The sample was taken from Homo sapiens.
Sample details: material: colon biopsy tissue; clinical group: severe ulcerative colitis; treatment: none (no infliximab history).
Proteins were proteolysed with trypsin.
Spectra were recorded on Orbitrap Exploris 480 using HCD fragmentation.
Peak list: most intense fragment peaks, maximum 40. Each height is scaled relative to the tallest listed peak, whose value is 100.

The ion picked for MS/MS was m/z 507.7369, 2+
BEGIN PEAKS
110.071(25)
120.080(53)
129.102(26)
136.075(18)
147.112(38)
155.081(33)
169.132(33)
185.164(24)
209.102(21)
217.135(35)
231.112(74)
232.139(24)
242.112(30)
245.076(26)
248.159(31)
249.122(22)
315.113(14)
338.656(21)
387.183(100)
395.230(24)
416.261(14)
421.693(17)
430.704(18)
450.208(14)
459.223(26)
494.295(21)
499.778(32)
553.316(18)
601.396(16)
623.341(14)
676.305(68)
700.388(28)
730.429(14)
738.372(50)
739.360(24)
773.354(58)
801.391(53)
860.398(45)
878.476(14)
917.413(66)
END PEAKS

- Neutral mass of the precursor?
  Neutral mass = 2 × (m/z − 1.00728) = 1013.459 Da.

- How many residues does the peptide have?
  Length: 10 residues.

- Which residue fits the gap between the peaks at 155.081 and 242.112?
  A residue mass of 87.032, that of serine (S), matches the observed gap of 87.031.

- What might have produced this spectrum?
  PGSPPESMGR
Assignment confidence: 99%
Next best: none

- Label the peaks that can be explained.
  232.139 y2 | 450.208 y4 | 676.305 y6 | 338.656 y6^2+ | 773.354 y7 | 387.183 y7^2+ | 860.398 y8 | 430.704 y8^2+ | 917.413 y9 | 155.081 b2 | 242.112 b3 | 421.693 y8-H2O^2+

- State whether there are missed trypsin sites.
  Missed sites: 0.

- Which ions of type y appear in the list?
  y2, y4, y6, y7, y8 and y9.